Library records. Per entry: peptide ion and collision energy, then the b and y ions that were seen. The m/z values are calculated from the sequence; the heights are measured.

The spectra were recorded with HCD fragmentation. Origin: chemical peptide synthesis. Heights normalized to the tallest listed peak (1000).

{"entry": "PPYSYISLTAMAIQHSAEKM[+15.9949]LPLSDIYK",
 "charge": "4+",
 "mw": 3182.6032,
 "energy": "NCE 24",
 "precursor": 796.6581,
 "mz": [147.113,310.176,418.232,423.260,474.774,538.287,548.291,608.271,612.339,625.319,630.333,654.012,676.860,697.692,712.379,721.356,721.371,738.403,746.031,755.054,755.895,783.725,808.388,821.759,824.424,835.456,859.454,880.937,888.453,916.456,921.124,921.472,944.995,948.540,980.514,1022.519,1029.524,1045.025,1046.034,1081.553,1093.556,1095.575,1132.077,1295.634],
 "intensity": [129,102,190,172,40,548,176,37,137,66,98,106,43,162,56,225,225,64,206,174,178,891,168,94,289,1000,57,84,271,81,141,367,317,130,386,108,138,250,388,167,141,83,102,89],
 "annotation": ["y1+","y2+","y7++","y3+","y8++","y4+","y9++","b5+","y10++","y5+","y16+++","y17+++","y11++","y18+++","y12++","b6+","y19+++","y6+","b20+++","y20+++","y13++","b21+++","b7+","y22+++","y14++","y7+","y23+++","b16++","y15++","b17++","b25+++","b8+","y16++","y8+","y17++","b9+","y27+++","b19++","y18++","y19++","b10+","y9+","y20++","b12+"]}

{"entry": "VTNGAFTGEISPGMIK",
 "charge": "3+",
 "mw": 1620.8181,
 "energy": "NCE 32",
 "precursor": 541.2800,
 "mz": [147.113,201.123,260.197,273.159,315.166,372.188,391.237,443.225,448.259,466.250,516.773,545.312,590.293,590.308,632.344,711.358,745.428,874.470,931.492,1032.539,1179.608],
 "intensity": [303,1000,226,45,34,45,49,112,484,93,144,290,137,137,502,34,470,191,908,623,313],
 "annotation": ["y1+","b2+","y2+","y5++","b3+","b4+","y3+","b5+","y4+","y9++","y10++","y5+","b6+","y11++","y6+","y14++","y7+","y8+","y9+","y10+","y11+"]}

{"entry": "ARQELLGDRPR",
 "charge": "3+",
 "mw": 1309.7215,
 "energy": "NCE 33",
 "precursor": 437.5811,
 "mz": [175.119,214.640,228.146,243.127,272.172,299.669,300.664,356.204,356.211,357.206,413.748,428.273,478.270,485.247,520.286,542.299,568.812,598.331,600.321,711.415,713.405,883.463],
 "intensity": [438,1000,80,115,254,67,110,114,114,169,455,81,210,863,135,604,154,679,190,42,58,274],
 "annotation": ["y1+","y3++","b2+","b4++","y2+","b5++","y5++","b3+","b6++","y6++","y7++","y3+","y8++","b4+","b9++","y9++","b10++","b5+","y5+","b6+","y6+","b8+"]}

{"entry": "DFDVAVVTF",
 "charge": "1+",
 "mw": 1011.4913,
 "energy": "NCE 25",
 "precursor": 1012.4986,
 "mz": [263.103,267.134,378.130,477.198,548.235,647.304,746.372,847.420],
 "intensity": [24,83,224,289,858,1000,269,120],
 "annotation": ["b2+","y2+","b3+","b4+","b5+","b6+","b7+","b8+"]}

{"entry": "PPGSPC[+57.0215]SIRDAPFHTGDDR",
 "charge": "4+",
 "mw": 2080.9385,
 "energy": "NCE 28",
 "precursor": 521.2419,
 "mz": [175.119,290.146,350.654,462.194,507.242,508.233,534.251,540.924,563.242,569.769,581.934,598.274,610.944,629.952,636.616,643.797,662.302,691.830,700.301,839.394,872.397],
 "intensity": [117,308,113,154,193,91,117,124,420,167,137,208,70,199,52,82,1000,549,81,73,119],
 "annotation": ["y1+","y2+","y6++","y4+","b14+++","y9++","b10++","b15+++","y5+","b11++","y15+++","b17+++","y16+++","y17+++","b18+++","y11++","y18+++","b13++","y6+","b16++","y15++"]}

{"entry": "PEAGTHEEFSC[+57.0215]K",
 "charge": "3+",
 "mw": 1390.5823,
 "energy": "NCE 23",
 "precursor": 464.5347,
 "mz": [147.113,227.103,297.138,298.140,307.143,361.659,394.175,400.168,426.180,468.698,499.714,541.244,547.732,583.251,593.268,647.772,670.286,799.329],
 "intensity": [59,292,174,26,35,225,68,32,135,49,35,88,129,1000,37,607,137,135],
 "annotation": ["y1+","b2+","b6++","b3+","y2+","b7++","y3+","y6++","b8++","y7++","b9++","y4+","y9++","y10++","b6+","y11++","y5+","y6+"]}